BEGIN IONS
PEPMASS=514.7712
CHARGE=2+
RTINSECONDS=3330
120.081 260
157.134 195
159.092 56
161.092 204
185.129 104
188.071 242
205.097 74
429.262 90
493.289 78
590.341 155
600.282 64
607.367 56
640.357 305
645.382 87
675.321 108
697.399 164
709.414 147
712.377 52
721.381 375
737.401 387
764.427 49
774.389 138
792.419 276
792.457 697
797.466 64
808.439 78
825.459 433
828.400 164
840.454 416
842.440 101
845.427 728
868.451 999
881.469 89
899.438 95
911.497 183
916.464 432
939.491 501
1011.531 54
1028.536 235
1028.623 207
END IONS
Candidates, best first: {"KPHINFMAA": "95%"}
PTMs: none | Theoretical neutral mass: 1027.5273 Da | Share of listed intensity explained: 32% | Backbone bonds with an ion: 3 of 8 | Species: Homo sapiens
Peak labels: {"b7": 868.45, "b8": 939.49, "a7": 840.45, "imm. F": 120.08, "precursor": 1028.54, "y2": 161.09, "a8": 911.50, "b5": 590.34}

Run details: The analysed material came from Homo sapiens. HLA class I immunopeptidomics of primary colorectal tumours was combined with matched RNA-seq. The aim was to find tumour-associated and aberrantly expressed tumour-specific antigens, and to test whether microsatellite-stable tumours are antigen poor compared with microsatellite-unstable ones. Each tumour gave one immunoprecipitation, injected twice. Experimental condition: material: primary tumor tissue (colon); clinical group: colorectal adenocarcinoma; extract: HLA class I peptides (W6/32 immunoprecipitation). Sample preparation did not include digestion with a protease. The peptides were measured on Orbitrap Ascend.